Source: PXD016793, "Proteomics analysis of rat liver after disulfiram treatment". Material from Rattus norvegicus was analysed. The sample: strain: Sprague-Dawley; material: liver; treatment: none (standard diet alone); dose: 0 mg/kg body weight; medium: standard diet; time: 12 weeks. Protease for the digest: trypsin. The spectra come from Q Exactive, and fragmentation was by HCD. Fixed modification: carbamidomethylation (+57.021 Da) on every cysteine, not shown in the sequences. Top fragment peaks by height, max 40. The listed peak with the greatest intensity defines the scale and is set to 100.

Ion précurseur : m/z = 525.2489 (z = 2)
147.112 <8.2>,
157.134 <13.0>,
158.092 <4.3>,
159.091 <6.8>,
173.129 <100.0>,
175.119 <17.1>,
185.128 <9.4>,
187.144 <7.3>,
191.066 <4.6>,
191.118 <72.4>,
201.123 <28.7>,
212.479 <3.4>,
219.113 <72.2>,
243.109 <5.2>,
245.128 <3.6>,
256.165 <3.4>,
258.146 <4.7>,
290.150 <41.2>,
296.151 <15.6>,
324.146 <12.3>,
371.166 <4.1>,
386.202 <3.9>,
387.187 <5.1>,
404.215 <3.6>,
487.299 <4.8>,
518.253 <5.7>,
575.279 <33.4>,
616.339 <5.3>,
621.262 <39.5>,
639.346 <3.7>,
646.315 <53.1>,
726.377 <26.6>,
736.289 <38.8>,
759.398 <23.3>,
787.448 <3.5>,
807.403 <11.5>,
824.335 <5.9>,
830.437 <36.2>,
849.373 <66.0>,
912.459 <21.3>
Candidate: TVIDYN[-17.0265]GER
Confidence in the match: 0.70
Peaks accounted for: 158.09 y1-NH3, 173.13 a2, 175.12 y1, 201.12 b2, 621.26 y5, 736.29 y6, 849.37 y7